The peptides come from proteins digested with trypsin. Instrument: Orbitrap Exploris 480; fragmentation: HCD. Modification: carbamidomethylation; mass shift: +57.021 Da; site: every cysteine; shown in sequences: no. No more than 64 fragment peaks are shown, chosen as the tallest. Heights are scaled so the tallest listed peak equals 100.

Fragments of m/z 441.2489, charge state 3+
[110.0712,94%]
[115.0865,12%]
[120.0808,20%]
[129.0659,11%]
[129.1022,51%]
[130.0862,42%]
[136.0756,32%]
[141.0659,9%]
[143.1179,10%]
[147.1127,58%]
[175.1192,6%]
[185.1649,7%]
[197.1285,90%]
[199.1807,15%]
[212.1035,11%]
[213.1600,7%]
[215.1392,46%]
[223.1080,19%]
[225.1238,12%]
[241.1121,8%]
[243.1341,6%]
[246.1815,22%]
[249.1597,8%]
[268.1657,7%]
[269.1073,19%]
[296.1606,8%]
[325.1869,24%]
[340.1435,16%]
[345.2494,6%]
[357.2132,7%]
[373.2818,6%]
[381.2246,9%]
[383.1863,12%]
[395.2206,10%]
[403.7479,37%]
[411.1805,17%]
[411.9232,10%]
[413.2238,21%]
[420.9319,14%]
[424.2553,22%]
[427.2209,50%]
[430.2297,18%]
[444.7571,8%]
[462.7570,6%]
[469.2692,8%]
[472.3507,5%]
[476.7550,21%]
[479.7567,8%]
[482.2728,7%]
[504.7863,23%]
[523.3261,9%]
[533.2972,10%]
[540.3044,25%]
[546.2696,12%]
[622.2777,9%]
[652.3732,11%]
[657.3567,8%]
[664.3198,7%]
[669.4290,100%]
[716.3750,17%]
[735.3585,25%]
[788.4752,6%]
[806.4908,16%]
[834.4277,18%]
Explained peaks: 110.0712 (Imm-H), 129.1022 (y1-H2O+), 130.0862 (y1-NH3+), 147.1127 (y1+), 215.1392 (a2+), 225.1238 (b2-H2O+), 243.1341 (b2+), 246.1815 (y2+), 296.1606 (b3-H2O+), 325.1869 (internal PNI), 340.1435 (internal AMH), 345.2494 (y3+), 403.7479 (y7++), 411.1805 (internal AAMH), 424.2553 (internal PNIV), 469.2692 (y8++), 504.7863 (y9++), 523.3261 (internal PNIVV), 540.3044 (y10++), 669.4290 (y6+), 806.4908 (y7+)
Peptide candidates: {"ELAAMHPNIVVK": 0.99}
Molecular formula: C59H100N16O16S; Calculated monoisotopic mass: 1320.7224 Da; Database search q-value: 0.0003; Observed mass: 1320.725 Da